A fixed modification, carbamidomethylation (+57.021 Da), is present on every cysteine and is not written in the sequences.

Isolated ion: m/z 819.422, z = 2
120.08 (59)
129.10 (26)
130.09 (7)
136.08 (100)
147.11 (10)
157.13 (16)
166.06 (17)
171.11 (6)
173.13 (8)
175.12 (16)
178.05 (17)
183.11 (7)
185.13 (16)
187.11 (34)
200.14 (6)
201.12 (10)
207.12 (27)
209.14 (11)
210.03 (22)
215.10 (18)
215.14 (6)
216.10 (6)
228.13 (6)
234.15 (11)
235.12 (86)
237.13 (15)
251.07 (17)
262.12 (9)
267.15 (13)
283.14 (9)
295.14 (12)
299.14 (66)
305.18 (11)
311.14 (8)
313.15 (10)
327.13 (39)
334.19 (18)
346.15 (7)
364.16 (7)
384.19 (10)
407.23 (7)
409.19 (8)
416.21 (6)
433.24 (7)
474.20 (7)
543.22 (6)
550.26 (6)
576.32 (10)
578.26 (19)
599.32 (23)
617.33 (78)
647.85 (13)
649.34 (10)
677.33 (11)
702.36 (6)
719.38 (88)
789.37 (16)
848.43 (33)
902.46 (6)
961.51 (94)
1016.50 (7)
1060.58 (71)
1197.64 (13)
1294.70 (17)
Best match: DVEPHVIEPSFGVGR
ID confidence: confident, 99%
Chemical formula: C73H112N20O23; Explained intensity: 43%; Backbone bonds with an ion: 9 of 14; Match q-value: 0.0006; Measured neutral mass: 1636.829 Da; Order not shown by the fragments: D1-V2, S10-G14
Peak annotations: 120.08 -> imm F, 175.12 -> y1, 187.11 -> a2, 215.10 -> b2, 334.19 -> internal PHV, 346.15 -> internal EPH-H2O, 364.16 -> internal EPH, 550.26 -> a5, 576.32 -> internal PHVIE, 578.26 -> b5, 599.32 -> y11++, 647.85 -> y12++, 649.34 -> a6, 677.33 -> b6, 702.36 -> y7-NH3, 719.38 -> y7, 848.43 -> y8, 961.51 -> y9, 1016.50 -> b9, 1060.58 -> y10, 1197.64 -> y11, 1294.70 -> y12

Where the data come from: Cleaved with trypsin. The peptide ions were fragmented by HCD; the mass spectrometer was Q Exactive.